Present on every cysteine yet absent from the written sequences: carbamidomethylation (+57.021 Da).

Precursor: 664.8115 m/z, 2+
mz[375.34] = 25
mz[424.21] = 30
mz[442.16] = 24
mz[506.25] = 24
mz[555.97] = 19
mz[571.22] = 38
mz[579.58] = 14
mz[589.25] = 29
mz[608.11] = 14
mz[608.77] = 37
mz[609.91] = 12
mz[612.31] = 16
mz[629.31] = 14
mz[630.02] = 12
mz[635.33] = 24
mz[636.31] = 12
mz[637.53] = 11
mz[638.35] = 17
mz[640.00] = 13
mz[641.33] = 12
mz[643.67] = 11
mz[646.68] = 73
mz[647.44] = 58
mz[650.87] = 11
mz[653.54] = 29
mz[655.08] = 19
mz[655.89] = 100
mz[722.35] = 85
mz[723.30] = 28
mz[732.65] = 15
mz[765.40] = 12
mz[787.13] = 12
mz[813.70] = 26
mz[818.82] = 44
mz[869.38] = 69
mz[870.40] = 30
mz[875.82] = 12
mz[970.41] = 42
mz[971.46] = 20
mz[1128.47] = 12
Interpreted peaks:
ion	m/z
y3 +SLR	375.34
y4 +M	506.25
y5 +E	635.33
y6 +S	722.35
y7 +F	869.38
y8 +T	970.41
y10 +SA	1128.47
b5-H2O	442.16
b6-H2O	589.25
precursor-H2O²⁺	655.89
y5+i	636.31
y6+i	723.30
y7+i	870.40
y8+i	971.46
Hits:
#1 EASATFSEMSLR (very strong)
Chemical formula: C55H89N15O21S
Intensity explained: 47%
Backbone bonds with an ion: 7 of 11
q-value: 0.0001
Neutral mass: 1327.608 Da
Order taken from the database: E1-A2, S3-A4, S10-R12

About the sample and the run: The sample was obtained from Magallana gigas. Conditions of this sample: material: gill mitochondria; extract: phosphoprotein-enriched mitochondrial proteins. Digest: trypsin. Low-resolution MS/MS; allow 0.5 m/z on fragment masses.